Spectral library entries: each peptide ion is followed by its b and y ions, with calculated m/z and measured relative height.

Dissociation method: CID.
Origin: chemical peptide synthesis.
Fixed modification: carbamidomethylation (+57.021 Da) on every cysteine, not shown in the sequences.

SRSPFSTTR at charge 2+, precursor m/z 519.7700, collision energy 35
175.119 16 y1
244.140 26 b2
276.167 7 y2
331.172 19 b3
354.687 11 y6^2
377.214 5 y3
398.203 7 y7^2
428.225 4 b4
432.714 4 b8^2
464.246 19 y4
476.254 11 y8^2
575.294 19 b5
611.315 12 y5
662.326 16 b6
708.367 84 y6
763.373 19 b7
795.400 100 y7
864.421 25 b8

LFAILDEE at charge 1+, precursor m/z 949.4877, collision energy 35
277.103 6 y2
332.197 14 b3
445.281 29 b4
505.214 22 y4
558.365 47 b5
618.298 32 y5
673.392 55 b6
689.335 65 y6
802.435 100 b7
836.404 8 y7

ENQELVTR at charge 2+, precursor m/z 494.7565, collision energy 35
175.119 10 y1
244.093 7 b2
276.167 100 y2
372.151 3 b3
373.214 8 y6^2
375.235 85 y3
430.235 2 y7^2
488.319 30 y4
614.278 5 b5
617.362 20 y5
713.346 4 b6
745.420 8 y6
859.463 9 y7

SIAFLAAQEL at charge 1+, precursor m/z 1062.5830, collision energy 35
531.277 8 y5
532.313 4 b5
603.350 9 b6
644.361 6 y6
674.387 19 b7
791.430 10 y7
802.446 27 b8
862.467 8 y8
931.488 100 b9

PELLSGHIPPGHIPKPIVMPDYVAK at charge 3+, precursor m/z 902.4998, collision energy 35
317.218 1 y3
340.187 4 b3
453.271 3 b4
480.282 7 y4
518.281 2 y9^2
540.303 2 b5
549.801 1 b11^2
566.807 9 y10^2
595.309 2 y5
597.324 2 b6
618.330 32 b12^2
630.855 2 y11^2
674.872 21 b13^2
679.381 17 y12^2
692.361 8 y6
723.399 2 b14^2
734.383 16 b7
735.923 9 y13^2
787.446 5 b15^2
804.453 3 y14^2
823.402 6 y7
832.963 5 y15^2
835.972 4 b16^2
847.467 53 b8
881.490 21 y16^2
922.470 7 y8
930.016 100 y17^2
942.049 2 b18^2
944.520 3 b9
986.558 11 y18^2
1007.569 10 b19^2
1035.554 3 y9
1041.573 4 b10
1055.088 9 y19^2
1056.095 8 b20^2
1083.598 15 y20^2
1098.594 5 b11
1113.609 14 b21^2
1127.114 21 y21^2
1132.607 44 y10
1183.656 7 y22^2
1195.141 3 b22^2
1235.653 6 b12
1240.198 2 y23^2
1244.675 12 b23^2
1260.702 3 y11
1280.193 9 b24^2
1304.720 2 y24^2
1348.737 28 b13
1357.755 30 y12

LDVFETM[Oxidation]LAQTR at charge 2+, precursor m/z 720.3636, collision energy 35
229.118 2 b2
276.167 32 y2
328.187 16 b3
368.195 2 y6^2
404.225 76 y3
418.718 1 y7^2
475.255 75 b4
556.774 20 y9^2
588.346 53 y5
604.298 24 b5
606.308 45 y10^2
663.822 17 y11^2
705.345 30 b6
735.382 29 y6
836.429 80 y7
852.381 26 b7
965.465 100 b8
1036.502 62 b9
1112.541 51 y9
1164.561 46 b10
1211.609 7 y10
1265.608 13 b11
1326.636 2 y11

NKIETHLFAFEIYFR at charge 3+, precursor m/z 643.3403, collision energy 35
243.145 7 b2
322.187 8 y2
356.229 6 b3
362.193 12 b6^2
418.735 17 b7^2
437.727 3 y6^2
473.245 3 y7^2
485.251 26 y3
492.269 20 b8^2
527.788 22 b9^2
546.779 3 y8^2
586.320 9 b5
598.335 40 y4
601.322 27 b10^2
603.321 4 y9^2
665.843 18 b11^2
671.851 4 y10^2
722.375 38 y11^2
723.378 18 b6
727.377 34 y5
786.896 16 y12^2
803.917 10 b13^2
836.462 6 b7
843.438 100 y13^2
874.446 40 y6
877.451 9 b14^2
907.485 2 y14^2
945.483 37 y7
983.531 3 b8
1054.568 4 b9
1092.551 29 y8
1201.636 1 b10
1205.635 5 y9

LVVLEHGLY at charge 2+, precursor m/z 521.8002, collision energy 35
182.081 15 y1
213.160 33 b2
295.165 1 y2
312.228 11 b3
415.724 13 y7^2
425.312 5 b4
431.263 6 b8^2
489.246 5 y4
554.355 2 b5
618.288 12 y5
691.414 2 b6
731.372 27 y6
748.435 2 b7
830.441 100 y7
861.519 40 b8
929.509 2 y8

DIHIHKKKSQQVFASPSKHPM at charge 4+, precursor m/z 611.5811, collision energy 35
247.111 34 y2
308.664 5 b5^2
348.679 20 y6^2
366.177 16 b3
367.523 5 y10^3
384.170 5 y3
392.195 9 y7^2
405.903 2 b10^3
427.713 5 y8^2
436.759 5 b7^2
479.261 9 b4
481.612 7 b12^3
481.906 11 y13^3
500.806 5 b8^2
501.247 16 y9^2
512.265 2 y4
524.605 5 y14^3
530.635 32 b13^3
544.322 2 b9^2
550.781 20 y10^2
567.303 7 y15^3
583.325 100 b15^3
599.297 14 y5
616.320 5 b5
644.687 5 b17^3
655.688 25 y17^3
672.381 9 b11^2
678.840 5 y12^2
687.385 9 b18^3
696.350 43 y6
721.915 41 b12^2
722.356 27 y13^2
733.071 41 b19^3
739.069 32 y19^3
744.415 7 b6
765.422 14 b20^3
783.382 18 y7
786.404 18 y14^2
795.449 18 b13^2
830.968 25 b14^2
850.451 11 y15^2
854.419 14 y8
872.510 2 b7
874.484 34 b15^2
966.526 2 b17^2
983.028 5 y17^2
1001.487 7 y9
1030.574 18 b18^2